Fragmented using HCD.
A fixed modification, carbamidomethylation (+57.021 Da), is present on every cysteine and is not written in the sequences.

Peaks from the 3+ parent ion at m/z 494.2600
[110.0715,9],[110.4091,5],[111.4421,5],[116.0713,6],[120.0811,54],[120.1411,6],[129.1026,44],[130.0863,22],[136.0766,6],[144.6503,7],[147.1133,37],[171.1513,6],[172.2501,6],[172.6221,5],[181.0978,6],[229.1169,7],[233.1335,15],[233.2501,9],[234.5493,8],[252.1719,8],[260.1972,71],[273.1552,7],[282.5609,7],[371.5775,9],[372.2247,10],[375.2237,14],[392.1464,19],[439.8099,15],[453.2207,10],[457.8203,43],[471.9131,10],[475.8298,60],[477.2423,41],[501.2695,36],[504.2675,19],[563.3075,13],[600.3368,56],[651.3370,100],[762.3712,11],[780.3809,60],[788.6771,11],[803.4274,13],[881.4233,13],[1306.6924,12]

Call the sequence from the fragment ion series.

The precursor ion (m/z 494.2600, charge 3+) has a neutral mass of 1479.758 Da.

The y ladder begins at 19.018 (water plus a proton) and is read from the C-terminus:
y1 147.1133: +128.0955 = K
y2 260.1972: +113.0839 = L/I
y3 375.2237: +115.0265 = D
y4 504.2675: +129.0438 = E
y5 651.3370: +147.0695 = F
y6 780.3809: +129.0439 = E
y7 881.4233: +101.0424 = T
The gap from the last y ion to the whole peptide (MH+) is 599.34, which corresponds to an unresolved gap

Take a proton (1.007) as the start and read the b series from the N-terminus:
b? 273.1552: +272.1479 = an unresolved gap
b? 372.2247: +99.0695 = V
b? 501.2695: +129.0448 = E
b? 600.3368: +99.0673 = V

Partial sequence: (272.1479 Da)VEVTEFEDLK. L stands for leucine or isoleucine, which have the same mass.

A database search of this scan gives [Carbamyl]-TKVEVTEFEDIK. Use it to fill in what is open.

[Carbamyl]-TK weighs 272.148, for the gap of 272.1479.
Calculated mass 1479.746 Da; observed 1479.758 Da.

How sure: 0.90
Assignments:
147.1133 → y1
260.1972 → y2
375.2237 → y3
504.2675 → y4
651.3370 → y5
780.3809 → y6
881.4233 → y7
273.1552 → b2
372.2247 → b3
501.2695 → b4
600.3368 → b5
129.1026 → y1-18
130.0863 → y1-17
762.3712 → y6-18
229.1169 → internal VE
392.1464 → internal FED
120.0811 → imm(F)